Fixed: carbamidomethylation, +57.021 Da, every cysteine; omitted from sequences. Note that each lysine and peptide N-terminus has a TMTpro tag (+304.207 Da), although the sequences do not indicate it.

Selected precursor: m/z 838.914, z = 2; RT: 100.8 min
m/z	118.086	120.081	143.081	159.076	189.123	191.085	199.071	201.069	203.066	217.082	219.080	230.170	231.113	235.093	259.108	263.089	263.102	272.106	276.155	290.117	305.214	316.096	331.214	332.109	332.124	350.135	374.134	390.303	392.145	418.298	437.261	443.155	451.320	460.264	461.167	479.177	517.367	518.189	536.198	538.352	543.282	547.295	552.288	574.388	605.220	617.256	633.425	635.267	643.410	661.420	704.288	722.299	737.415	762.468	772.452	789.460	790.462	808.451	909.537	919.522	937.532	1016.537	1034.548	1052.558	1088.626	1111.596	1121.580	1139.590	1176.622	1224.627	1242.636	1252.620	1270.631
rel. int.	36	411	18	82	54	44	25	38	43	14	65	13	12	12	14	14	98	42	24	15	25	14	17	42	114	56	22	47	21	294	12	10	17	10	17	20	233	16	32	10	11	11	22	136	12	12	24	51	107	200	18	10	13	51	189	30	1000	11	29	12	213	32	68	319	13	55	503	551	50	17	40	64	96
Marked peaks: 118.086 [y1]; 120.081 [imm F]; 159.076 [internal-SA]; 189.123 [y2]; 191.085 [internal-SM-CO]; 199.071 [internal-SE-H2O]; 201.069 [internal-SM-H2O]; 203.066 [internal-DS]; 217.082 [internal-SE]; 219.080 [internal-SM]; 235.093 [internal-MM-CO]; 263.089 [internal-MM]; 263.102 [internal-FD]; 272.106 [internal-MSA-H2O]; 276.155 [y3]; 290.117 [internal-MSA]; 305.214 [tag ion]; 332.124 [internal-FDS-H2O]; 350.135 [internal-FDS]; 374.134 [internal-EFD-H2O]; 390.303 [a1]; 392.145 [internal-EFD]; 418.298 [b1]; 479.177 [internal-SEFD]; 517.367 [b2]; 574.388 [b3]; 633.425 [a4]; 643.410 [b4-H2O]; 661.420 [b4]; 762.468 [a5]; 772.452 [b5-H2O]; 790.462 [b5]; 909.537 [a6]; 919.522 [b6-H2O]; 937.532 [b6]; 1034.548 [b7-H2O]; 1052.558 [b7]; 1111.596 [a8]; 1121.580 [b8-H2O]; 1139.590 [b8]; 1242.636 [a9]; 1252.620 [b9-H2O]; 1270.631 [b9]
Candidate: IVGSEFDSMMSAV
Confidence: confident, 99%
Modified residues: only the fixed ones
Calculated mass: 1675.8122 Da
Share of listed intensity explained: 91%
Residues the ladder does not order: none

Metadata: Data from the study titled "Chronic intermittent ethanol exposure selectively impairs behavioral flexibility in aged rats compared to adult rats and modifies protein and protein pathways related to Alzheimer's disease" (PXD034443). This sample is of Rattus norvegicus origin. Experimental condition: material: hippocampus; time: young adult (8 weeks old at start); tmt mix: ethanol gavage and water gavage rats; fraction: 23. Digestion: trypsin. MS/MS acquired on Q Exactive HF.